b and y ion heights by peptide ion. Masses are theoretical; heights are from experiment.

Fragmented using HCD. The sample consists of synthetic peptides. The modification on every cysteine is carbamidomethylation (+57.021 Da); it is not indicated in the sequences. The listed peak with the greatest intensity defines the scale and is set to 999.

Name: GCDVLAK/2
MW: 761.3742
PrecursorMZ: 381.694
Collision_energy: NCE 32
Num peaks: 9
147.113 549 y1
218.059 260 b2
218.150 999 y2
331.234 529 y3
333.086 210 b3
353.184 120 y6²⁺
430.302 280 y4
432.155 30 b4
545.329 819 y5

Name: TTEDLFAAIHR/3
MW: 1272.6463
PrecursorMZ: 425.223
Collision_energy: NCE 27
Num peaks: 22
156.593 20 y2²⁺
175.119 140 y1
203.103 350 b2
213.135 50 y3²⁺
248.653 120 y4²⁺
284.172 150 y5²⁺
312.178 370 y2
357.706 210 y6²⁺
414.248 120 y7²⁺
425.262 699 y3
447.172 60 b4
471.761 170 y8²⁺
496.299 739 y4
536.283 200 y9²⁺
560.256 70 b5
567.336 999 y5
586.807 140 y10²⁺
707.325 30 b6
714.405 599 y6
778.362 10 b7
827.489 130 y7
942.516 130 y8

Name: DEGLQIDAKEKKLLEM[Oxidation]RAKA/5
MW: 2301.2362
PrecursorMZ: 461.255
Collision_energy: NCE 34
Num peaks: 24
218.150 240 y2
245.077 999 b2
289.187 40 y3
296.665 160 y5²⁺
302.098 480 b3
361.187 60 y6²⁺
401.913 90 y10³⁺
415.182 120 b4
417.729 210 y7²⁺
474.271 190 y8²⁺
487.625 220 y12³⁺
511.304 769 y13³⁺
538.318 210 y9²⁺
549.647 679 y14³⁺
587.341 559 y15³⁺
592.324 130 y5
630.028 120 y16³⁺
666.887 180 y11²⁺
721.366 160 y6
730.935 100 y12²⁺
766.453 140 y13²⁺
823.967 230 y14²⁺
834.450 140 y7
947.534 80 y8

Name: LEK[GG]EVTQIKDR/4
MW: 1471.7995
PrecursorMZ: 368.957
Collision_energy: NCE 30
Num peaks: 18
175.119 470 y1
209.624 30 y3²⁺
243.134 250 b2
266.166 100 y4²⁺
287.171 30 y7³⁺
290.146 300 y2
330.195 90 y5²⁺
380.719 999 y6²⁺
410.898 70 y9³⁺
418.241 969 y3
430.253 519 y7²⁺
485.272 40 b3
494.775 519 y8²⁺
531.325 909 y4
659.383 400 y5
760.431 569 y6
859.500 160 y7
988.542 150 y8

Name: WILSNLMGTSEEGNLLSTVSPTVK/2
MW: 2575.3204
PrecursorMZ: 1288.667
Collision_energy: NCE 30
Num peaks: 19
147.113 50 y1
300.171 659 b2
413.255 180 b3
444.282 809 y4
531.314 999 y5
614.330 220 b5
630.382 200 y6
727.414 340 b6
731.430 390 y7
818.462 619 y8
858.454 220 b7
931.546 350 y9
1044.630 70 y10
1215.694 370 y12
1344.737 130 y13
1473.780 80 y14
1560.812 210 y15
1718.881 320 y17
1849.921 120 y18